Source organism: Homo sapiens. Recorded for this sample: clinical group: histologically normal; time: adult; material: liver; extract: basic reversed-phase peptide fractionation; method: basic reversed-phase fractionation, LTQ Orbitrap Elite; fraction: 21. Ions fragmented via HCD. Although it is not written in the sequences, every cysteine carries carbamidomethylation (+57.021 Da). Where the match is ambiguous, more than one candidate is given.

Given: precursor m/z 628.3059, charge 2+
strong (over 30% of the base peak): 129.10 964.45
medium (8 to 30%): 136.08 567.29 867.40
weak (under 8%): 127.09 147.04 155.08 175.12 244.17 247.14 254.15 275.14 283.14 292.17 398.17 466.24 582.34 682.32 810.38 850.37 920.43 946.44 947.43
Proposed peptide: YKPGQDTQYR
Estimated probability: 0.99
Close rivals: none found
Modifications: none
Molecular formula: C55H82N16O18
Monoisotopic mass: 1254.5993 Da
Precursor mass error: -1.6 ppm
Share of listed intensity explained: 54%
Source protein: Dimethylglycine dehydrogenase, mitochondrial (DMGDH, Q9UI17)
Position in protein: 497-506
Organism: Homo sapiens
Observed mass: 1254.597 Da
Explained peaks: [(175.12, "y1"), (466.24, "y3"), (567.29, "y4"), (682.32, "y5"), (810.38, "y6"), (867.40, "y7"), (964.45, "y8"), (292.17, "b2"), (850.37, "y7-17"), (946.44, "y8-18"), (275.14, "b2-17"), (127.09, "internal PG-28"), (155.08, "internal PG"), (283.14, "internal PGQ"), (398.17, "internal PGQD"), (136.08, "Y immonium")]